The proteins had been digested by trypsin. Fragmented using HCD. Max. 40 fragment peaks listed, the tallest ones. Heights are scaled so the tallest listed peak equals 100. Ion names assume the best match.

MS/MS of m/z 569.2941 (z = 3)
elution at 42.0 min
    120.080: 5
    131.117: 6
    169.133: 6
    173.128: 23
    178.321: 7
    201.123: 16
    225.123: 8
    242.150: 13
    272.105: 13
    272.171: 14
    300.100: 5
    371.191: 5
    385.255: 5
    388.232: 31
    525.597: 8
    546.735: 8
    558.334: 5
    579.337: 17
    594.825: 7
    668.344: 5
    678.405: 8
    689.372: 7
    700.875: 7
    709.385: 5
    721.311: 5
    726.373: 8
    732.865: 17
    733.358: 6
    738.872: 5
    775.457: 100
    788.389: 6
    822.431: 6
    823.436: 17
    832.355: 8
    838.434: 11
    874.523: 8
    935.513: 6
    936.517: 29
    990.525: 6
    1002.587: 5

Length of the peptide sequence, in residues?
Residues: 15.

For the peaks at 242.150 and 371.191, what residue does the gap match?
The separation is 129.041, consistent with glutamate (E) at residue mass 129.043.

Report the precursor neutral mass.
It is 1704.860 Da, since (m/z − 1.00728) × 3 gives that value.

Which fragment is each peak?
b2-NH3 (225.123); b2 (242.150); y2 (272.171); b3 (371.191); y3 (385.255); y7 2+ (388.232); y5 (579.337); y11 2+ (594.825); y12 2+ (668.344); y6 (678.405); y13 2+ (732.865); y7 (775.457); y14-NH3 2+ (788.389); b7 (832.355); y8 (874.523); y9 (1002.587)

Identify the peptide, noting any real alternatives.
IQEM(ox)ADQVPVGHIPR (99%)

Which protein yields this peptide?
DNA replication licensing factor MCM7 (FGENESH: predicted gene_7.214, A0A0K3CGA6, Rhodotorula toruloides), residues 267 to 281; the same sequence is also encoded elsewhere (other genes: 1).